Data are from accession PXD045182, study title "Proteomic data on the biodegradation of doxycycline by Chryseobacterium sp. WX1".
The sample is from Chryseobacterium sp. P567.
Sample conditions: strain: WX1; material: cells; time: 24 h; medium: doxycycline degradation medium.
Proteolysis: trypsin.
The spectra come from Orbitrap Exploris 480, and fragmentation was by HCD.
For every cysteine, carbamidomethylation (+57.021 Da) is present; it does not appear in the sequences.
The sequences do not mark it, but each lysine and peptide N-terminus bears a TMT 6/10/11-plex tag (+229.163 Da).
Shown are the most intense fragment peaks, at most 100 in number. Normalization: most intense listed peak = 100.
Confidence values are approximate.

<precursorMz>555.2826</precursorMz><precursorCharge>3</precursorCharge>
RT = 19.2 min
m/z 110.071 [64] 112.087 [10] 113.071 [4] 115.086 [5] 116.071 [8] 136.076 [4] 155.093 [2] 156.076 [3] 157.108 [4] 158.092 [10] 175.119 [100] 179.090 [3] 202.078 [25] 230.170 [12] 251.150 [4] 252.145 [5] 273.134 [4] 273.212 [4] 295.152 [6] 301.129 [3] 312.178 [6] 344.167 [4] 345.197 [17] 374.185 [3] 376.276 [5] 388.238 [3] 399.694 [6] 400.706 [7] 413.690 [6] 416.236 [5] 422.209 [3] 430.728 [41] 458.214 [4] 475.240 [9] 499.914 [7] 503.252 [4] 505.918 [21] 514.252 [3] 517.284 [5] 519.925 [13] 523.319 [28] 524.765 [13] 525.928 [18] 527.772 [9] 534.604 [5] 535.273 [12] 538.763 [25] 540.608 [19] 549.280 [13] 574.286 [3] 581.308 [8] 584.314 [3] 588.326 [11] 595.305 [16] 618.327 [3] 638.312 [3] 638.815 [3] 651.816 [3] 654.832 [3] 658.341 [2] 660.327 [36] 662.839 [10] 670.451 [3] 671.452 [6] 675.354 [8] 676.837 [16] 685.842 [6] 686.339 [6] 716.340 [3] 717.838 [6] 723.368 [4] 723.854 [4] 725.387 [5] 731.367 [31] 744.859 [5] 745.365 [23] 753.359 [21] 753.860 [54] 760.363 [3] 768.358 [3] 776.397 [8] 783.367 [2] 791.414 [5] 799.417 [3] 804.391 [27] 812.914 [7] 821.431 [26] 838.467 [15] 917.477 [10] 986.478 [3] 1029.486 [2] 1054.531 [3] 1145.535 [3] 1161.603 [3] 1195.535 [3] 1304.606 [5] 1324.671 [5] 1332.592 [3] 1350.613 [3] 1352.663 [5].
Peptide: unknown